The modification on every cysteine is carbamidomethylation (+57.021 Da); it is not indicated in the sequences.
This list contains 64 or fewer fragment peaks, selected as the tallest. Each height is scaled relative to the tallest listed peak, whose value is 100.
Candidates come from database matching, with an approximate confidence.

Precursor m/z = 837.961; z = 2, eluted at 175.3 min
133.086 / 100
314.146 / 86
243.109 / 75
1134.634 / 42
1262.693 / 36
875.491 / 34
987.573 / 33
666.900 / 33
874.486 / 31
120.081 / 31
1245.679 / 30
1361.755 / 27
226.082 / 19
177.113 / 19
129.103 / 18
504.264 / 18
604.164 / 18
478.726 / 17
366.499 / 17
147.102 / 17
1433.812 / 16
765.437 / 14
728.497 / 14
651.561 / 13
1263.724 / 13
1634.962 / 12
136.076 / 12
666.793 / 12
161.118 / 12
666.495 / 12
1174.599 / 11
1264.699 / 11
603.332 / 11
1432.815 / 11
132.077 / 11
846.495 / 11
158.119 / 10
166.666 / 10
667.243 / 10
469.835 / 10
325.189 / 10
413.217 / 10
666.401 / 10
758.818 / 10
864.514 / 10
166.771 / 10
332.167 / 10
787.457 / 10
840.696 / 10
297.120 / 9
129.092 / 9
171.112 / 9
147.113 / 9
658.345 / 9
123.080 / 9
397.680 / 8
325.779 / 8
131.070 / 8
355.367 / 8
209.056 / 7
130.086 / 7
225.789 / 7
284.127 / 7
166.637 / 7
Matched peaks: {"147.113": "y1", "504.264": "y4", "603.332": "y5", "787.457": "y7", "874.486": "y8", "987.573": "y9", "1134.634": "y10", "1262.693": "y11", "1361.755": "y12", "1432.815": "y13", "243.109": "b2", "314.146": "b3", "413.217": "b4", "129.103": "y1-H2O", "130.086": "y1-NH3", "1245.679": "y11-NH3", "226.082": "b2-NH3", "297.120": "b3-NH3", "171.112": "AV internal", "120.081": "imm(F)", "875.491": "y8 13C", "1433.812": "y13 13C"}
Likeliest peptide: NQAVQFISALVDELK, probability 0.99
Modified residues: none | Calculated monoisotopic mass: 1673.8988 Da | Explained intensity: 50% | Bond coverage: 10 of 14 | Protein match: Condensin-2 complex subunit D3 (NCAPD3, P42695) | Protein positions: 332-346 | Species: Homo sapiens | Precursor neutral mass: 1673.907 Da | Stretches of unproven order: N1-Q2, A9-L10, D12-L14

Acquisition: The origin of the sample is Homo sapiens. Proteins were cut into peptides with trypsin. Ion dissociation was performed by HCD.